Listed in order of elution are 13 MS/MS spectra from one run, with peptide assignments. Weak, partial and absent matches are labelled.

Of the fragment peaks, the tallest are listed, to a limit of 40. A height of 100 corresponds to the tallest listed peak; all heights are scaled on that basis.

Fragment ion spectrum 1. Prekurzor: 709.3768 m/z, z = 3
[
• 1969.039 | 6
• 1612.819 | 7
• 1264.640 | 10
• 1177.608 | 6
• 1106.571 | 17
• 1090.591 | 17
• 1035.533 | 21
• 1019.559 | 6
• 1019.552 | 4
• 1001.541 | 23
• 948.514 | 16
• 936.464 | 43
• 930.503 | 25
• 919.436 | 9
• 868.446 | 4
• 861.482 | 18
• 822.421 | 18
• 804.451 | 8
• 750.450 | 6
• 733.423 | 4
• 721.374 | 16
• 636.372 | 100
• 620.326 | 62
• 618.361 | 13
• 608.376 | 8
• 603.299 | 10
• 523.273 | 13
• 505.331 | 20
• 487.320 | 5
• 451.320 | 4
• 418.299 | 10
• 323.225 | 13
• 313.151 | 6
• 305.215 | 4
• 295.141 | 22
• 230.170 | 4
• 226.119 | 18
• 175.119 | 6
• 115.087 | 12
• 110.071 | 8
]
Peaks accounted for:
- 636.372: b3
- 620.326: y5
- 936.464: y8
- 930.503: b6-18
- 1001.541: b7-18
- 295.141: internal-PQS-18
- 1035.533: y9
- 505.331: b2
- 822.421: y7
- 861.482: b5
- 226.119: internal-PQ
- 1106.571: y10
- 1090.591: b8
- 721.374: y6
- 948.514: b6
- 618.361: b3-18
- 523.273: y4
- 418.299: b1
- 603.299: y5-17
- 1264.640: y12
- 919.436: y8-17
- 608.376: a3
- 110.071: imm(H)
- 313.151: internal-PQS
- 1177.608: y11
- 175.119: y1
- 487.320: b2-18
- 733.423: b4
- 305.215: tag ion
- 1019.552: b7
Best candidate: [TMTpro]-LSMPQSAAVNTTPPHNR isolated at M+1
Probability correct: 99%
Calculated mass: 2124.1071 Da
Matched intensity: 89%
Organism: Rattus norvegicus

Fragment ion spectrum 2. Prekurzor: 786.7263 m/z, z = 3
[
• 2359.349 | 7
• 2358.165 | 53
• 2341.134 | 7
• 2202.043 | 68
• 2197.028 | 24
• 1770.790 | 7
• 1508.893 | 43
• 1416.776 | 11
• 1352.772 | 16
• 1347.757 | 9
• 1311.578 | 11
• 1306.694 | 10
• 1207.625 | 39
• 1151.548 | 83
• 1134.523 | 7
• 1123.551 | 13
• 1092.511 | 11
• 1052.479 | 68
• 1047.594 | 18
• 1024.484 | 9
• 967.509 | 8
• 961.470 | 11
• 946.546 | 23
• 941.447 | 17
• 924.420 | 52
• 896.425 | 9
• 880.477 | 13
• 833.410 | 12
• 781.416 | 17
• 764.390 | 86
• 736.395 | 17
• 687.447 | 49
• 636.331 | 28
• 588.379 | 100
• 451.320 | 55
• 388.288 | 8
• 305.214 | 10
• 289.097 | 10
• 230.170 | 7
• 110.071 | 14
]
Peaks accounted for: none made
Best candidate: no confident match

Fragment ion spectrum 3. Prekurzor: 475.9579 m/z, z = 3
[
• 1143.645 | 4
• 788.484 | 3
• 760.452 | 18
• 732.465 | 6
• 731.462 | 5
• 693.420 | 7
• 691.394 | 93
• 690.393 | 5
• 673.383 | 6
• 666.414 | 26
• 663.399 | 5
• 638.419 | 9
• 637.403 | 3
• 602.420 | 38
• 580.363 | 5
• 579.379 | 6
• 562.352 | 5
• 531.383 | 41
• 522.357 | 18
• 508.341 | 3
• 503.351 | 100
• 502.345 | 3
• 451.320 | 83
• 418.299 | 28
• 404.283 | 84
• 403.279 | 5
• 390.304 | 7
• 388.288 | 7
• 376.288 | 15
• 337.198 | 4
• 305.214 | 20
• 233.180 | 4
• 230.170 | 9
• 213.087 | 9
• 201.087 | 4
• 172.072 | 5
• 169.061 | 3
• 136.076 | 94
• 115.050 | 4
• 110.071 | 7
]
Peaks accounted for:
- 503.351: b2
- 136.076: imm(Y)
- 404.283: b1
- 451.320: y1
- 666.414: b3
- 305.214: tag ion
- 760.452: y4
- 376.288: a1
- 638.419: a3
- 213.087: internal-T[Dehydrated]E
- 663.399: y3
- 562.352: y2-18
- 580.363: y2
Best candidate: [TMTpro]-VVYPT[Dehydrated]EK[TMTpro]
Probability correct: 90%
Calculated mass: 1424.8524 Da
Matched intensity: 59%
Organism: Rattus norvegicus

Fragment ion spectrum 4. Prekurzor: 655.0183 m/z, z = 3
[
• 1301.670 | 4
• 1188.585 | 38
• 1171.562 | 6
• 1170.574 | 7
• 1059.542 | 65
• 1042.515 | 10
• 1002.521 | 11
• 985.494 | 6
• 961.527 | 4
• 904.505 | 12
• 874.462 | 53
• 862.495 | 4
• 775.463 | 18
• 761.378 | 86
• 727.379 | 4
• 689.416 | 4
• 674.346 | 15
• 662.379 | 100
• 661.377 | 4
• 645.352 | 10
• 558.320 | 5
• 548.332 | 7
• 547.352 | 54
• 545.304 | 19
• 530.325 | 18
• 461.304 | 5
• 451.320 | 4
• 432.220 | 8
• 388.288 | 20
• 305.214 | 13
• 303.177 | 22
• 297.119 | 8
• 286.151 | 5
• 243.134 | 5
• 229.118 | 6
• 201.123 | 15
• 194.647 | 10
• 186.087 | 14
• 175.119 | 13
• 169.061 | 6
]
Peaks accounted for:
- 662.379: b3
- 761.378: y6
- 1059.542: y9
- 547.352: b2
- 874.462: y7
- 1188.585: y10
- 303.177: y2
- 545.304: y4
- 775.463: b4
- 530.325: b2-17
- 674.346: y5
- 201.123: internal-LS
- 186.087: internal-GQ
- 305.214: tag ion
- 175.119: y1
- 904.505: b5
- 1002.521: y8
- 1042.515: y9-17
- 645.352: b9^2+
- 432.220: y3
- 548.332: internal-K[TMTpro]D
- 1170.574: y10-18
- 1171.562: y10-17
- 985.494: y8-17
- 229.118: internal-DL
- 243.134: internal-LE
- 286.151: y2-17
- 961.527: b6
- 1301.670: y11
Best candidate: NK[TMTpro]DLEGQLSELEQR
Probability correct: 99%
Calculated mass: 1962.0343 Da
Matched intensity: 90%
Organism: Rattus norvegicus

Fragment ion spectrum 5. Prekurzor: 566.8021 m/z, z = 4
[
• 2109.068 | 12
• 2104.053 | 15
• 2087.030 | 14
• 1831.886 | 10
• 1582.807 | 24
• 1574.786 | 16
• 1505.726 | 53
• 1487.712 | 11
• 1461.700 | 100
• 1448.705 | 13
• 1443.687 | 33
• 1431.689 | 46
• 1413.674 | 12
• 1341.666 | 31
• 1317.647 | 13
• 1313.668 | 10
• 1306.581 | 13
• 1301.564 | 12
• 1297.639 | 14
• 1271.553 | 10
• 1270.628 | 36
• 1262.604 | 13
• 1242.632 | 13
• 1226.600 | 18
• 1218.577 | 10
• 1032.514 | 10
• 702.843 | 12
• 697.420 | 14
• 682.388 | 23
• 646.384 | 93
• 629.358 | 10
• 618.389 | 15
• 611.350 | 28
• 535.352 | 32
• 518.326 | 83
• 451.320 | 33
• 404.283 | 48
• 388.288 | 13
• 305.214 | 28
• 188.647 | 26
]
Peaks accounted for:
- 646.384: b3
- 518.326: b2
- 1505.726: y11
- 404.283: b1
- 1431.689: y10-17
- 1270.628: b9
- 451.320: y1
- 1341.666: b10
- 305.214: tag ion
- 611.350: y2
- 1582.807: b12
- 682.388: y3
- 618.389: a3
- 1262.604: y8
- 1448.705: y10
- 1242.632: a9
- 1487.712: y11-18
- 1313.668: a10
- 629.358: b3-17
Best candidate: [TMTpro]-VNQIGSVTEAIQAC[Carbamidomethyl]K[TMTpro] + a calcium ion in place of two protons (+37.947 Da) (site open)
Probability correct: 90%
Organism: Rattus norvegicus

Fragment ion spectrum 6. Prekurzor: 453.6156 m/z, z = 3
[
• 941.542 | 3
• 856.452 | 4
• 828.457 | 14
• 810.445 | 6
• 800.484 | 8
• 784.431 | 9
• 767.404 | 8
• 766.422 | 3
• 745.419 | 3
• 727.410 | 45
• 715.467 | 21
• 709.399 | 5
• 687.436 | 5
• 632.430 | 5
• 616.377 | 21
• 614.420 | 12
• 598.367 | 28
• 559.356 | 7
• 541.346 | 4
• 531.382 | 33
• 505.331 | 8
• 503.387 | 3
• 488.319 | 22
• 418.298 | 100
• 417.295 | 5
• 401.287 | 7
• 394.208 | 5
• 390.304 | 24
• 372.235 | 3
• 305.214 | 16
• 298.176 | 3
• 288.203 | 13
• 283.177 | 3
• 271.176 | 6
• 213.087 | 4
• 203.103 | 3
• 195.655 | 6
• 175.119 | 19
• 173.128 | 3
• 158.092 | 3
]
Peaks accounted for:
- 418.298: b1
- 727.410: y7
- 531.382: b2
- 598.367: y6-18
- 390.304: a1
- 488.319: y4
- 616.377: y6
- 175.119: y1
- 305.214: tag ion
- 828.457: y8
- 288.203: y2
- 614.420: b3-18
- 800.484: b5
- 559.356: y5
- 401.287: y3
- 271.176: y2-17
- 810.445: y8-18
- 632.430: b3
- 709.399: y7-18
- 541.346: y5-18
- 213.087: internal-TE[Dehydrated]
- 158.092: y1-17
- 941.542: y9
- 503.387: a2
Best candidate: [TMTpro]-IITE[Dehydrated]GASILR
Probability correct: 85%
Next best: [TMTpro]-IIT[Dehydrated]EGASILR (prob. 5%)
Calculated mass: 1357.8254 Da
Matched intensity: 81%
Organism: Rattus norvegicus

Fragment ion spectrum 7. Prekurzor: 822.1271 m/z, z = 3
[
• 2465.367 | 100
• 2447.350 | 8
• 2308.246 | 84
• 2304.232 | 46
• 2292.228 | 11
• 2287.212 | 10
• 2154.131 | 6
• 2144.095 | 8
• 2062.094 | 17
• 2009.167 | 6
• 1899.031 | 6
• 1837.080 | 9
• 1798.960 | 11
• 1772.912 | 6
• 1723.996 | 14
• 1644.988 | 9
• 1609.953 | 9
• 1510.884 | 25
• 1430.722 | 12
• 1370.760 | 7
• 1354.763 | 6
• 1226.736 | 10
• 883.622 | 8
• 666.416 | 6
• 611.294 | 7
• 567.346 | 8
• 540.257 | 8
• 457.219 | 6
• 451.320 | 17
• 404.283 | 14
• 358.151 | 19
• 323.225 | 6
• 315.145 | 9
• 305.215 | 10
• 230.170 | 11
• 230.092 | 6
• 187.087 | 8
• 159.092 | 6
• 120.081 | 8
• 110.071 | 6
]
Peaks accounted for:
- 451.320: y1
- 404.283: b1
- 1430.722: b11
- 1798.960: y14
- 305.215: tag ion
- 567.346: b2
- 1370.760: y9
- 666.416: b3
- 1772.912: b14
Best candidate: [TMTpro]-VYVGNASVAQDITQLQK[TMTpro] with a sodium ion in place of a proton (+21.982 Da) (unlocalised)
Probability correct: 40%

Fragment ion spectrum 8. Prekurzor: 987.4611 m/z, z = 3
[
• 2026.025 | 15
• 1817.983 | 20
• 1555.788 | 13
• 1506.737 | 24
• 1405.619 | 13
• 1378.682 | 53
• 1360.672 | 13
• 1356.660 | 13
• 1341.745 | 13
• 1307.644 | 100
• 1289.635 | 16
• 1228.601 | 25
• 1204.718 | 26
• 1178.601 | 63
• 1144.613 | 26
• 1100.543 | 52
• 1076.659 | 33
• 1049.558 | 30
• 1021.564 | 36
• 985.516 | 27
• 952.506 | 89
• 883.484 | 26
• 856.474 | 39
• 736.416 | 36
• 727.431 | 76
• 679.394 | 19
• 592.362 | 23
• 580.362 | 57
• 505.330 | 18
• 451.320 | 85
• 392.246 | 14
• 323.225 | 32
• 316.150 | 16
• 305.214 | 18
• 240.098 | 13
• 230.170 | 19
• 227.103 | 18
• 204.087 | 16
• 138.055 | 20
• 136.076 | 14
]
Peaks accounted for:
- 1307.644: b10-98
- 952.506: b7-98
- 451.320: y1
- 727.431: y3
- 1178.601: b9-98
- 580.362: y2
- 1378.682: b11-98
- 1100.543: y6
- 856.474: y4
- 736.416: b5
- 1049.558: b8-98
- 985.516: y5
- 883.484: b6
- 1228.601: y7
- 1506.737: b12-98
- 592.362: b3
- 679.394: b4
- 505.330: b2
- 227.103: internal-PE
- 305.214: tag ion
- 392.246: b1
- 1356.660: y8
- 1405.619: b10
Best candidate: [TMTpro]-SLSSGFS[Phospho]PEEAQQQDEEFEK[TMTpro]
Probability correct: 98%
Calculated mass: 2959.3621 Da
Matched intensity: 73%
Organism: Rattus norvegicus

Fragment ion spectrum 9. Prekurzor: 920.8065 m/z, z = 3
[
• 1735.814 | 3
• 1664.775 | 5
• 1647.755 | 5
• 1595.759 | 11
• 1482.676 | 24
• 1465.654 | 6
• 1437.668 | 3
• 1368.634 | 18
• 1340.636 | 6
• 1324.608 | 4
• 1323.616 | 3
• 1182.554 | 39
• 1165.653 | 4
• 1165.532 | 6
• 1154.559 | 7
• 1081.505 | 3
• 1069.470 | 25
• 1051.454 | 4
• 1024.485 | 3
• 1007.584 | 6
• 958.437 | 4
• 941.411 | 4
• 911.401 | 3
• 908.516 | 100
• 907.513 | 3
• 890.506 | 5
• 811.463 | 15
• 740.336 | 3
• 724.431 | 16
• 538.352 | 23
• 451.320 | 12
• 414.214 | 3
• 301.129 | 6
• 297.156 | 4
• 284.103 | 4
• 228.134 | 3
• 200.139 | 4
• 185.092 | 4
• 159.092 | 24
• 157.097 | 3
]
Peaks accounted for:
- 908.516: y5
- 1182.554: b11
- 1069.470: b10
- 159.092: imm(W)
- 1482.676: b13
- 538.352: y2
- 1368.634: b12
- 724.431: y3
- 811.463: y4
- 451.320: y1
- 1595.759: b14
- 1154.559: a11
- 301.129: internal-WN
- 1007.584: y6
- 1465.654: b13-17
- 1165.532: b11-17
- 1340.636: a12
- 890.506: y5-18
- 1664.775: b15-18
- 1165.653: y8
- 941.411: b9
- 185.092: internal-PS
- 1051.454: b10-18
- 1735.814: b16-18
- 157.097: internal-PS-28
- 228.134: a3
- 740.336: b7
- 414.214: internal-LWN
Best candidate: TGPFAEHSNQLWNISAVPSWSK[TMTpro]
Probability correct: 99%
Calculated mass: 2759.3992 Da
Matched intensity: 90%
Organism: Rattus norvegicus

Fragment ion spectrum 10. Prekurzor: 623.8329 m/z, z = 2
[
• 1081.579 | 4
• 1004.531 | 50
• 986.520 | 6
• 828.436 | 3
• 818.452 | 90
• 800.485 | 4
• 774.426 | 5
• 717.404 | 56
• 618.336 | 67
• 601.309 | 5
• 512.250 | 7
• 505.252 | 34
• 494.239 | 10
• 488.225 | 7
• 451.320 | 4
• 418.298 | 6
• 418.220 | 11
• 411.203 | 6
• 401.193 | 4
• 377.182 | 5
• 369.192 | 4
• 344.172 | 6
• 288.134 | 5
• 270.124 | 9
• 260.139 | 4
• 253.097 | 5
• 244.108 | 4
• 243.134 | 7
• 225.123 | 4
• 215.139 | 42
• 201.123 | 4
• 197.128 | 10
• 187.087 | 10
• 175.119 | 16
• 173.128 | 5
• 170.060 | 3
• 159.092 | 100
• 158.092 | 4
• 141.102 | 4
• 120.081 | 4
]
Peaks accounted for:
- 159.092: imm(W)
- 818.452: y7
- 618.336: y5
- 717.404: y6
- 1004.531: y8
- 215.139: a2
- 505.252: y4
- 175.119: y1
- 418.220: y3
- 270.124: internal-WT-18
- 243.134: b2
- 512.250: b4-18
- 488.225: y4-17
- 344.172: y2-17
- 986.520: y8-18
- 411.203: b3-18
- 288.134: internal-WT
- 601.309: y5-17
- 173.128: internal-TV-28
- 158.092: y1-17
- 244.108: internal-GW
- 260.139: internal-WT-28
- 401.193: y3-17
- 201.123: internal-TV
- 225.123: b2-18
Best candidate: ELWTVLSGWR
Probability correct: 99%
Calculated mass: 1245.6506 Da
Matched intensity: 87%
Organism: Rattus norvegicus

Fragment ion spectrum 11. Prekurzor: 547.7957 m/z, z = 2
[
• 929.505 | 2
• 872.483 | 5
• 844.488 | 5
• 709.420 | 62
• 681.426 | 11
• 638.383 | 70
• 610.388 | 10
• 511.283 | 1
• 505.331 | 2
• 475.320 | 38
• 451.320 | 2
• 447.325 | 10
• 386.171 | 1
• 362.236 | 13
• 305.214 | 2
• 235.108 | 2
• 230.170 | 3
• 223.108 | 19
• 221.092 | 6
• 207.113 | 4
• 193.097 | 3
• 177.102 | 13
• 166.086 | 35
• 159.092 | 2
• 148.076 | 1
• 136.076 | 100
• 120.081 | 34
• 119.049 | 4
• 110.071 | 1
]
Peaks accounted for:
- 136.076: imm(Y)
- 638.383: b3
- 709.420: b4
- 475.320: b2
- 166.086: y1
- 120.081: imm(F)
- 223.108: y2
- 362.236: b1
- 681.426: a4
- 610.388: a3
- 447.325: a2
- 221.092: internal-YG
- 844.488: a5
- 872.483: b5
- 207.113: internal-YA-28
- 193.097: internal-YG-28
- 929.505: b6
- 305.214: tag ion
- 235.108: internal-YA
- 148.076: y1-18
- 386.171: y3
Best candidate: [TMTpro]-GIYAYGF
Probability correct: 99%
Calculated mass: 1093.5769 Da
Matched intensity: 94%
Specificity: one end was not made by the enzyme

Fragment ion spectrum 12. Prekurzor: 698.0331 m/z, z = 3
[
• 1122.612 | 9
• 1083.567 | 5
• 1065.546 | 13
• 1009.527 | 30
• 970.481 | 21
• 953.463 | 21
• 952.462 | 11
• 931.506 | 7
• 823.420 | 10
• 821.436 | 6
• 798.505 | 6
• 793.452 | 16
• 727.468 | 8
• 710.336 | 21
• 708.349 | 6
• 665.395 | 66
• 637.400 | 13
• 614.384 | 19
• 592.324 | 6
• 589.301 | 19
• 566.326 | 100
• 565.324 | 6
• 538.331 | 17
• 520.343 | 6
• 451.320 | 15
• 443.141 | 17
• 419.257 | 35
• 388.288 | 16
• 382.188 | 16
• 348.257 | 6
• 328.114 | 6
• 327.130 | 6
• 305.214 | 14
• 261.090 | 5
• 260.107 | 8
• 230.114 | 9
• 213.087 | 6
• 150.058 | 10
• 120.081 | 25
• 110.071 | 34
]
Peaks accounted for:
- 566.326: b2
- 665.395: b3
- 419.257: b1
- 110.071: imm(H)
- 1009.527: b6
- 120.081: imm(F)
- 953.463: y8-17
- 970.481: y8
- 589.301: y5
- 538.331: a2
- 793.452: b4
- 382.188: internal-PFH
- 305.214: tag ion
- 637.400: a3
- 1065.546: y9-18
- 952.462: y8-18
- 150.058: y1
- 1122.612: b7
- 230.114: internal-QT
- 260.107: y2-18
- 708.349: y6-18
- 592.324: internal-PFHPL
- 261.090: y2-17
- 1083.567: y9
Best candidate: [TMTpro]-NFVQTDLPFHPLTQM
Probability correct: 99%
Calculated mass: 2091.0784 Da
Matched intensity: 76%
Organism: Rattus norvegicus
Specificity: one end was not made by the enzyme

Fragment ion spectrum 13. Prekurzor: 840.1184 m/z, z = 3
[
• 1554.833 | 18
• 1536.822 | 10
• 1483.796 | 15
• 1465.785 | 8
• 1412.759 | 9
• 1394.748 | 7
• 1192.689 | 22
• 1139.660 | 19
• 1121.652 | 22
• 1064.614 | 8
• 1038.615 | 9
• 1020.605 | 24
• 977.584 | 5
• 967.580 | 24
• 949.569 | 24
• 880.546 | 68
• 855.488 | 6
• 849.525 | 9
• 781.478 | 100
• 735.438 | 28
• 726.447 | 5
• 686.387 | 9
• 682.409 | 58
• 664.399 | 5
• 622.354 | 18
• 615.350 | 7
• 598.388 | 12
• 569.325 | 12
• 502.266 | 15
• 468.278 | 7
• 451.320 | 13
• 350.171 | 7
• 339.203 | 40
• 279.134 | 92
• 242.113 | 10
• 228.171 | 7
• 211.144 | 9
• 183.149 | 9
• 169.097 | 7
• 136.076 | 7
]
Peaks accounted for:
- 781.478: b4
- 279.134: y2
- 880.546: b5
- 682.409: b3
- 339.203: internal-PLQ
- 1020.605: b7-18
- 949.569: b6-18
- 967.580: b6
- 1192.689: b9-18
- 1121.652: b8-18
- 1139.660: b8
- 1554.833: b13
- 1483.796: b12
- 502.266: internal-PLQY
- 569.325: b2
- 1536.822: b13-18
- 1038.615: b7
- 183.149: internal-PL-28
- 1412.759: b11
- 686.387: internal-PLQYLA
- 211.144: internal-PL
- 1465.785: b12-18
- 169.097: internal-AP
- 615.350: internal-PLQYL
- 136.076: imm(Y)
- 350.171: y3
- 1394.748: b11-18
- 468.278: b1
- 664.399: b3-18
Best candidate: [TMTpro]-YTIVVSATASDAAPLQYLAPY
Probability correct: 99%
Calculated mass: 2517.3327 Da
Matched intensity: 85%
Specificity: one end was not made by the enzyme

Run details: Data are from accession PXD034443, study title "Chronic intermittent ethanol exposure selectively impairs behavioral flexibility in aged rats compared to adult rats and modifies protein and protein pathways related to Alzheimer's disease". Source organism: Rattus norvegicus. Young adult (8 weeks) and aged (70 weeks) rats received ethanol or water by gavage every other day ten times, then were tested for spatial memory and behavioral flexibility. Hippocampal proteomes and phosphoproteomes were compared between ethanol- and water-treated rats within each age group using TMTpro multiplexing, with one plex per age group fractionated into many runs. The sample: material: hippocampus; time: young adult (8 weeks old at start); tmt mix: ethanol gavage and water gavage rats; fraction: 8. Digestion enzyme: trypsin. Which instrument? Q Exactive HF.